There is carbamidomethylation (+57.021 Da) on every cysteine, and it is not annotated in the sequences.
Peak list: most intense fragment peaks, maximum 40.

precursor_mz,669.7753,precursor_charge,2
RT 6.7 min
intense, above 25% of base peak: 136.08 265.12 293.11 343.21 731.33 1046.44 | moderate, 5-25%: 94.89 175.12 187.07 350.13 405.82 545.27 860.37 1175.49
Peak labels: 175.12 = y1 +R; 343.21 = y3 +PA; 545.27 = y5 +SD; 731.33 = y7 +GE; 860.37 = y8 +E; 1046.44 = y10 +GE; 1175.49 = y11 +E; 293.11 = b2 +YE; 350.13 = b3 +G; 265.12 = a2; 187.07 = EG internal; 136.08 = Y immonium
What it could be:
1. YEGEEGESDPAR [99%]
PTMs: none; Chemical formula: C54H79N15O25; Backbone bonds with an ion: 8 of 11; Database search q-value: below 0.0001; Protein match: 1,4-dihydroxy-2-naphthoyl-CoA synthase (menB, Q1D7L6); Residues: 102-113; Species: Myxococcus xanthus; Order not shown by the fragments: G6-E7, S8-D9, P10-A11

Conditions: This sample is of Myxococcus xanthus DK 1622 origin. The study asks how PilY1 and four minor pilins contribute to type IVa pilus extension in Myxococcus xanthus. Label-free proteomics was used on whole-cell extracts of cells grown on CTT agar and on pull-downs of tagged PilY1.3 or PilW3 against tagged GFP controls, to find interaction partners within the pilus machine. Digestion: trypsin. The instrument in this experiment was Q Exactive.